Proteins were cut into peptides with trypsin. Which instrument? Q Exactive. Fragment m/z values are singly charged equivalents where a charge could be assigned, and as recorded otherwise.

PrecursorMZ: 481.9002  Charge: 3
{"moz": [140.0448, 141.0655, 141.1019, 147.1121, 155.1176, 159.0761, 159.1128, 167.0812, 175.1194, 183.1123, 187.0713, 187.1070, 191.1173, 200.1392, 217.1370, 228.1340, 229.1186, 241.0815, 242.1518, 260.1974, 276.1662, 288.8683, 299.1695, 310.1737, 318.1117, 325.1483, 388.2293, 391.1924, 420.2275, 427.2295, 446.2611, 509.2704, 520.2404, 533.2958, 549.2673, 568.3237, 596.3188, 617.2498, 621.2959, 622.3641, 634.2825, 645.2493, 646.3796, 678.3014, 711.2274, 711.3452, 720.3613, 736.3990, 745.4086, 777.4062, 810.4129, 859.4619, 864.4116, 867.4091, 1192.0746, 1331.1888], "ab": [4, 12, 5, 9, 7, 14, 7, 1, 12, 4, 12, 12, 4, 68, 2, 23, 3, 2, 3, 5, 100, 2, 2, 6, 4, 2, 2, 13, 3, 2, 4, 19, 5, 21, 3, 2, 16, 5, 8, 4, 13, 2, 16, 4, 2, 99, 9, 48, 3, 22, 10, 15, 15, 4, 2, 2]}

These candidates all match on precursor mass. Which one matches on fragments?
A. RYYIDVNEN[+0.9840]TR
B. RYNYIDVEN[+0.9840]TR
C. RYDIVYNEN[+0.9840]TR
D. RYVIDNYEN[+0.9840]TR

Choice A (RYYIDVNEN[+0.9840]TR). b and y ion matches: 8 for A, 4 for B, 6 for C and 4 for D.

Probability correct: 0.99
Annotation: y1+ (175.1194), y2+ (276.1662), y3+ (391.1924), y4+ (520.2404), y5+ (634.2825), b4+ (596.3188), b5+ (711.3452), b6+ (810.4129), y5-NH3+ (617.2498), a4+ (568.3237)